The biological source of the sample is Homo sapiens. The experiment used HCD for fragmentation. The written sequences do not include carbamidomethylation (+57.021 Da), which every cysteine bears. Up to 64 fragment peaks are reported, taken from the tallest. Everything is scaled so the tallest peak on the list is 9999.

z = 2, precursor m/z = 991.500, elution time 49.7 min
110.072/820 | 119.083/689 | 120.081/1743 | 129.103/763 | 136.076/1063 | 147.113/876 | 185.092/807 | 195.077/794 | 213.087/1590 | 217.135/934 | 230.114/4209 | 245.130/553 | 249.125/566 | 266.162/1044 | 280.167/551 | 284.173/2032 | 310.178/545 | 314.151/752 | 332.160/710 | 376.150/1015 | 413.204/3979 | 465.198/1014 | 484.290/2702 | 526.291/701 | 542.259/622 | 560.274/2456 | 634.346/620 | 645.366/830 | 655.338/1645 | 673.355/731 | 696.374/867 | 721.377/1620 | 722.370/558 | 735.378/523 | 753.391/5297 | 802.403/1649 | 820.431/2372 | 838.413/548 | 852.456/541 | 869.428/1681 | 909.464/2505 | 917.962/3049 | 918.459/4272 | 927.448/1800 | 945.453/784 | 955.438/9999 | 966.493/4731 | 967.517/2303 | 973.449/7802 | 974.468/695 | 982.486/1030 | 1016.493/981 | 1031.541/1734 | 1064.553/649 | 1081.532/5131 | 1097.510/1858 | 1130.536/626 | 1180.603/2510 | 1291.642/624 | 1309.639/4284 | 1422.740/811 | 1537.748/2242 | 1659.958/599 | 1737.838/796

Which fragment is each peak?
147.113 y1
284.173 y2
484.290 y4
696.374 y6
753.391 y7
852.456 y8
909.464 y9
966.493 y10
1081.532 y11
1180.603 y12
1309.639 y13
1422.740 y14
1537.748 y15
1737.838 y17
869.428 y17 2+
917.962 y18 2+
245.130 b2
332.160 b3
560.274 b5
673.355 b6
802.403 b7
1016.493 b9
1130.536 b11
918.459 b18 2+
129.103 y1-H2O
266.162 y2-H2O
735.378 y7-H2O
1291.642 y13-H2O
314.151 b3-H2O
542.259 b5-H2O
655.338 b6-H2O
217.135 a2
645.366 a6
982.486 p-H2O 2+
185.092 internal PS
213.087 internal PD
413.204 internal PSLD
526.291 internal PSLDI
110.072 Imm-H
120.081 Imm-F

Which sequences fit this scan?
FPSLDIEVDGGVGPDTVHK, probability 0.99

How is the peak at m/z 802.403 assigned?
m/z 802.403, ion b7, the first 7 residues (FPSLDIE), charge 1+.

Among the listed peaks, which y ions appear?
y1, y2, y4, y6, y7, y8, y9, y10, y11, y12, y13, y14, y15, y17 and y18.

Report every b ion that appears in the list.
b2, b3, b5, b6, b7, b9, b11 and b18.